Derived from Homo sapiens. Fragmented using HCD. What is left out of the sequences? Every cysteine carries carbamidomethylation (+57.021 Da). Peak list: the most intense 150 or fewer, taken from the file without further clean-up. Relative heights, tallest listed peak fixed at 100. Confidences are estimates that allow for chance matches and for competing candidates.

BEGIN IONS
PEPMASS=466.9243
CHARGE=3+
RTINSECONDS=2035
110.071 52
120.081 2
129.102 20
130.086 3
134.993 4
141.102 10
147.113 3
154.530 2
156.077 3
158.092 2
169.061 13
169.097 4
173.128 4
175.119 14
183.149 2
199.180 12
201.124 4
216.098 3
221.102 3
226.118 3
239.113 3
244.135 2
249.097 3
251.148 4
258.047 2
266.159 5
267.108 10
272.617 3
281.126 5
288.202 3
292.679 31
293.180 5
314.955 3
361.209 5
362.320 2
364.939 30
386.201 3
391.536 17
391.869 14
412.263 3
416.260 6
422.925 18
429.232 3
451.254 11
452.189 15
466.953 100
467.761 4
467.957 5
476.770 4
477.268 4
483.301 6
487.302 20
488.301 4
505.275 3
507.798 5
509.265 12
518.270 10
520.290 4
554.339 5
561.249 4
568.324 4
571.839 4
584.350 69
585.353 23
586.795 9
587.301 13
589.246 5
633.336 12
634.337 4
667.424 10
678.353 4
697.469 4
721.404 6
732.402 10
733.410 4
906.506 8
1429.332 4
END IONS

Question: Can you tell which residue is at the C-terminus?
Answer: Arginine (R).

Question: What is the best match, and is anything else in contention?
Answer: LLHEGQHPAQLR
Reliability: 99%

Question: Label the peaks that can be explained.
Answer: 110.07: H immonium, 141.10: internal PA-CO, 158.09: y1-NH3, 169.10: internal PA, 175.12: y1, 199.18: a2, 239.11: internal HE-CO, 249.10: internal HE-H2O, 251.15: internal LH, 267.11: internal HE, 288.20: y2, 292.68: y5++, 293.18: y5++ isotope, 361.21: y6++, 391.54: y10+++, 391.87: y10+++ isotope, 416.26: y3, 429.23: y11+++, 452.19: internal HEGQ, 487.30: y4, 488.30: y4 isotope, 509.27: y9-H2O++, 518.27: y9++, 584.35: y5, 585.35: y5 isotope, 586.80: y10++, 587.30: y10++ isotope, 678.35: b6, 721.40: y6